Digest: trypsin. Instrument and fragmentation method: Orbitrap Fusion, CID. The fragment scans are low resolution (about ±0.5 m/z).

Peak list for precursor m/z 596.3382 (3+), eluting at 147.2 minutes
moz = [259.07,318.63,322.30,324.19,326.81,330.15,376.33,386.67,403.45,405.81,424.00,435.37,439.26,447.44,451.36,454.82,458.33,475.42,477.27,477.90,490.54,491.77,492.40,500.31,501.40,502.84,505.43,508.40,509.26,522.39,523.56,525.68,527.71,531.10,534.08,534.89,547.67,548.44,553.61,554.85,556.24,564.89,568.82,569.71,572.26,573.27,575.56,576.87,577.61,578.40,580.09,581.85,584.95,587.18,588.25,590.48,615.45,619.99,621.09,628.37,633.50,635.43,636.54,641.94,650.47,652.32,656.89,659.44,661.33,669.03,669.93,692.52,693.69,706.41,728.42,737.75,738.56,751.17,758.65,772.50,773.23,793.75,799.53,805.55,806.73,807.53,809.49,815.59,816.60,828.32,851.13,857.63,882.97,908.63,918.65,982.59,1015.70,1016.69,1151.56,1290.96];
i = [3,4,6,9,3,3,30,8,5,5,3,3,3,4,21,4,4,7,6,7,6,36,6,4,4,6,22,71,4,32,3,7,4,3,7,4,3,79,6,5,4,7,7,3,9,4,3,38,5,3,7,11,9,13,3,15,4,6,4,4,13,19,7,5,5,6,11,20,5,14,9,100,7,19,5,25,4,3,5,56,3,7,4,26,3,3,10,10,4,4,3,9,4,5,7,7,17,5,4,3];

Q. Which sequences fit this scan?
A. (tmt)-HEYLPILGLAEFR (secure, 99%)

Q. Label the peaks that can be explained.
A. y2 at 322.30 | y7^2 at 403.45 | y3 at 451.36 | b6^2 at 491.77 | y9^2 at 508.40 | y4 at 522.39 | y4 13C at 523.56 | b7^2 at 548.44 | y10^2 at 564.89 | b8^2 at 576.87 | prec-H2O^3 at 590.48 | b9^2 at 633.50 | y5 at 635.43 | y5 13C at 636.54 | b3 at 659.44 | b10^2 at 669.03 | y6 at 692.52 | y6 13C at 693.69 | b4 at 772.50 | y7 at 805.55 | y7 13C at 806.73 | y8 at 918.65 | b6 at 982.59 | y9 at 1015.70 | y9 13C at 1016.69

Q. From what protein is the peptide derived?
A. Aspartate aminotransferase, cytoplasmic (Got1, P05201), residues 69 to 81.

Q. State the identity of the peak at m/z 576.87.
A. At m/z 576.87 the ion is b8^2, which denotes the first 8 residues (HEYLPILG), charge 2+.

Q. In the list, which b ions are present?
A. b3, b4, b6, b7, b8, b9 and b10.